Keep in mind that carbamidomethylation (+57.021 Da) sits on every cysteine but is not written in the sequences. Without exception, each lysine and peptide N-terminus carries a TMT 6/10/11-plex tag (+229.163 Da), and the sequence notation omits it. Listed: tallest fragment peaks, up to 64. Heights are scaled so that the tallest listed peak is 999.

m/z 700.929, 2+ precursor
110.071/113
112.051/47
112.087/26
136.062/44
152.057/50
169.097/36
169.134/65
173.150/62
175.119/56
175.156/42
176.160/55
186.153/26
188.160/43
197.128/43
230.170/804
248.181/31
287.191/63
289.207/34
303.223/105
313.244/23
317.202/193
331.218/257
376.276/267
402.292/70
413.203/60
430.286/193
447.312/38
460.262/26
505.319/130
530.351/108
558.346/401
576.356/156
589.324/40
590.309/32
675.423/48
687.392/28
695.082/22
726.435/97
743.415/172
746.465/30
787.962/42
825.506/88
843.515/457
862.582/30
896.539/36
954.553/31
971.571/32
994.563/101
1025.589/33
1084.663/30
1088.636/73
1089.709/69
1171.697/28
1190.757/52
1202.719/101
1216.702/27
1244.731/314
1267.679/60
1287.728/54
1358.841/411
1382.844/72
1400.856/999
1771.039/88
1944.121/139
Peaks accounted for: y1 +K 376.28; y2 +E 505.32; y3 +A 576.36; y4 +V 675.42; y5 +A 746.47; y6 +P 843.52; y7 +Q 971.57; y8 +L 1084.66; b1 +S 317.20; b2 +L 430.29; b3 +Q 558.35; b5 +PA 726.44; b6 +V 825.51; b7 +A 896.54; b8 +E 1025.59; y7-NH3 954.55; a1 289.21; a2 402.29; a3 530.35; prec 1400.86; cleaved tag 230.17
Suggested sequence: SLQPAVAEK [0.99]
Modifications: only the fixed ones
Bond coverage: 8 of 8
Protein: Nuclear pore complex protein Nup214 (NUP214, P35658)
Position in protein: 683-691
Neutral mass: 1399.843 Da

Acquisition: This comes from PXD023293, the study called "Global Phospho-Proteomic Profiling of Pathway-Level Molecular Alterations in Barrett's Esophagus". The specimen is from Homo sapiens. The proteins were cleaved with trypsin. Source instrument: Q Exactive HF-X. These are deconvoluted peaks, so an ion of higher charge, the precursor included, can appear at its 1+ m/z.